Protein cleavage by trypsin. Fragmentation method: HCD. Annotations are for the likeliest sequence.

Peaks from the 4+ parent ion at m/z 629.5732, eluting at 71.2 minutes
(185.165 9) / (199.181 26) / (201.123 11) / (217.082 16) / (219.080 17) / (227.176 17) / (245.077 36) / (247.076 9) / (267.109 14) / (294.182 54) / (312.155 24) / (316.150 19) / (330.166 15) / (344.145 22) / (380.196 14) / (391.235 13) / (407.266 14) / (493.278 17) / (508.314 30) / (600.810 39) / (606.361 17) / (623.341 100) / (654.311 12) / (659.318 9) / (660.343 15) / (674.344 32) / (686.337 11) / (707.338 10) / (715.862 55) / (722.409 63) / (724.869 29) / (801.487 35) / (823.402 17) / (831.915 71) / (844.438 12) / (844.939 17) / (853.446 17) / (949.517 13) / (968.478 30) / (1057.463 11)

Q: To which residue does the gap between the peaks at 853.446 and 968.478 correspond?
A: Gap of 115.032 observed, consistent with residue mass 115.027 for aspartate (D).

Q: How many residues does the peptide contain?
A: Its length is 21 residues.

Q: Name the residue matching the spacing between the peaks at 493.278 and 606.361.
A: Subtraction gives 113.083, which matches the residue mass of leucine or isoleucine (L/I) (113.084).

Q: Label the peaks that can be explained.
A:
294.182: y2 +FK
407.266: y3 +L
508.314: y4 +T
623.341: y5 +D
722.409: y6 +V
853.446: y7 +M
968.478: y8 +D
227.176: b2 +IL
493.278: b4 +EH
606.361: b5 +L
949.517: b8 +TQN
600.810: b10++ +HN
674.344: b11++ +F
724.869: b12++ +T
831.915: b14++ +VD
715.862: b12-H2O++
823.402: b14-NH3++
199.181: a2
201.123: internal TV
217.082: internal DT
219.080: internal DM-CO
247.076: internal DM
267.109: internal EH
312.155: internal DTL-H2O
316.150: internal TVD
330.166: internal DTL
380.196: internal LEH

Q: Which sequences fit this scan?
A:
* ILEHLTQNHNFTVDMVDTLFK, probability 99%

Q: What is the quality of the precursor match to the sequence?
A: With a calculated m/z of 629.5717, the error comes to +2.4 ppm.

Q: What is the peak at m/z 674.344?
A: m/z 674.344 represents b11++, namely the first 11 residues (ILEHLTQNHNF), charge 2+.